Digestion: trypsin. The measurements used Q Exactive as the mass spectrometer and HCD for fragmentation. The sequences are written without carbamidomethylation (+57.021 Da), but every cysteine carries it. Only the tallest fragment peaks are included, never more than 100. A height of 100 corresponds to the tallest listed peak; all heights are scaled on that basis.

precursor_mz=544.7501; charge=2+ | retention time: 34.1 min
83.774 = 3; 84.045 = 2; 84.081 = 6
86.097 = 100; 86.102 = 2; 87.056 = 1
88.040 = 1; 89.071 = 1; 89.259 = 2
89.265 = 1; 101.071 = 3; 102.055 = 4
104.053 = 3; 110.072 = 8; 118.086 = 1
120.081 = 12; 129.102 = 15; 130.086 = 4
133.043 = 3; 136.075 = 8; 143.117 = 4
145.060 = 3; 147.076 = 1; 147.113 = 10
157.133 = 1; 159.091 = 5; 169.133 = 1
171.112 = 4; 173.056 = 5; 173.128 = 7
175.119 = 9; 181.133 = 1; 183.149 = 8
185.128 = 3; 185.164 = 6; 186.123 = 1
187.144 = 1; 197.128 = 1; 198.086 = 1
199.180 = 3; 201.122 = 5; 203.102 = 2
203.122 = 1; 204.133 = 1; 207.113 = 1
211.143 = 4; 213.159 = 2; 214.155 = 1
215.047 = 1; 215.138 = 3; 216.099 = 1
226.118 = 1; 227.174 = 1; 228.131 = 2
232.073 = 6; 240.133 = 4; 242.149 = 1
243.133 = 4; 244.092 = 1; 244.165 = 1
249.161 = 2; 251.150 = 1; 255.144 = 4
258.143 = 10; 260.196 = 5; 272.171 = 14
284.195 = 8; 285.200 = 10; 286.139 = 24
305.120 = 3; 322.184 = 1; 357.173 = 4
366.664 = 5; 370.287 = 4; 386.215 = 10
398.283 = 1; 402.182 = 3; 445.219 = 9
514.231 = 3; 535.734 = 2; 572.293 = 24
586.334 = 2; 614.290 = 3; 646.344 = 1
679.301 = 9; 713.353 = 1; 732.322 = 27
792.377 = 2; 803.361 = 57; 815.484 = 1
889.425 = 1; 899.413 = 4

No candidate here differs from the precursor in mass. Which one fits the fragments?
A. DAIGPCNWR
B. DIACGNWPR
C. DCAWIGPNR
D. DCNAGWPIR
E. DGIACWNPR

DGIACWNPR, choice E. Matched b and y fragment ions: 4 for A, 3 for B, 2 for C, 1 for D and 11 for E.

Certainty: 99%
Marked peaks:
imm. L/I	86.10
imm. N	87.06
a1	88.04
imm. C(cam)	133.04
int. GI-CO	143.12
a2	145.06
int. IA-CO	157.13
imm. W	159.09
int. GI	171.11
b2	173.06
y1	175.12
int. IA	185.13
int. AC	232.07
int. GIA	242.15
y2-NH3	255.14
a3	258.14
y2	272.17
b3	286.14
b4	357.17
y5++	366.66
y3	386.22
y6++	402.18
y4	572.29
y5	732.32
y6	803.36
y7-NH3	899.41